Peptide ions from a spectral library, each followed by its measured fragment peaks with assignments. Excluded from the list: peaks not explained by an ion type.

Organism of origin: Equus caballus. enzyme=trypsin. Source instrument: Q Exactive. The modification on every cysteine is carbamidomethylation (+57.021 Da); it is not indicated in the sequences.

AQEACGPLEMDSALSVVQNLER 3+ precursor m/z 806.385
[1215.67, 96] [y(11)]
[1128.63, 100] [y(10)]
[1057.60, 259] [y(9)]
[956.42, 181] [b(9)]
[944.52, 955] [y(8)]
[857.48, 401] [y(7)]
[827.37, 107] [b(8)]
[758.42, 1000] [y(6)]
[659.35, 576] [y(5)]
[642.32, 109] [y(5)-NH3]
[617.23, 51] [b(6)]
[586.25, 138] [int PLEMD]
[560.21, 169] [b(5)]
[531.29, 335] [y(4)]
[417.25, 81] [y(3)]
[400.18, 100] [b(4)]
[397.21, 142] [int GPLE]
[342.18, 48] [int VQN]
[340.19, 135] [int PLE]
[329.15, 313] [b(3)]
[312.12, 113] [b(3)-NH3]
[304.16, 190] [y(2)]
[268.17, 93] [int GPL]
[247.08, 71] [int MD]
[228.13, 200] [int VQ]
[211.14, 76] [int PL]
[200.10, 632] [b(2)]
[187.11, 580] [int SV]
[183.15, 103] [int PL-CO]
[183.08, 274] [b(2)-NH3]
[175.12, 517] [y(1)]
[159.11, 166] [int SV-CO]
[158.09, 80] [y(1)-NH3]
[155.08, 99] [int GP]
ID confidence: 0.99

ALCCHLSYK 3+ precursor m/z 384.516
[807.38, 58] [y(6)]
[647.35, 92] [y(5)]
[571.21, 73] [int LCCH]
[510.29, 120] [y(4)]
[458.13, 152] [int CCH]
[411.18, 83] [int CHL]
[397.21, 148] [y(3)]
[310.18, 198] [y(2)]
[185.13, 61] [b(2)]
[157.13, 626] [a(2)]
[147.11, 417] [y(1)]
[136.08, 1000] [immonium Y]
[133.04, 162] [immonium C(cam)]
[130.09, 417] [y(1)-NH3]
ID confidence: 0.99

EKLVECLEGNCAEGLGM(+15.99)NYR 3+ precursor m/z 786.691
[1122.50, 121] [y(10)-CH4SO]
[1026.46, 159] [y(9)]
[1001.49, 122] [b(8)]
[962.47, 248] [y(9)-CH4SO]
[955.43, 388] [y(8)]
[891.43, 558] [y(8)-CH4SO]
[826.39, 565] [y(7)]
[769.37, 160] [y(6)]
[762.39, 1000] [y(7)-CH4SO]
[705.37, 233] [y(6)-CH4SO]
[656.28, 880] [y(5)]
[592.28, 731] [y(5)-CH4SO]
[470.30, 202] [b(4)]
[452.29, 209] [b(4)-H2O]
[452.23, 225] [y(3)]
[403.16, 151] [int ECL]
[385.15, 143] [int ECL-H2O]
[371.23, 252] [b(3)]
[353.22, 114] [b(3)-H2O]
[258.15, 246] [b(2)]
[240.13, 386] [b(2)-H2O]
[175.12, 557] [y(1)]
[158.09, 140] [y(1)-NH3]
[136.08, 555] [immonium Y]
[133.04, 436] [immonium C(cam)]
ID confidence: 0.99

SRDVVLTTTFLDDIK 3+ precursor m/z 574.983
[851.45, 199] [y(7)]
[753.43, 165] [b(7)-H2O]
[750.41, 323] [y(6)]
[670.39, 605] [b(6)]
[642.39, 292] [a(6)]
[603.34, 331] [y(5)]
[557.30, 1000] [b(5)]
[529.31, 440] [a(5)]
[518.28, 323] [y(9)-H2O^2]
[490.25, 299] [y(4)]
[458.24, 521] [b(4)]
[430.24, 178] [a(4)]
[359.17, 231] [b(3)]
[344.14, 373] [int LDD]
[260.20, 759] [y(2)]
[147.11, 817] [y(1)]
[130.09, 785] [y(1)-NH3]
ID confidence: 0.99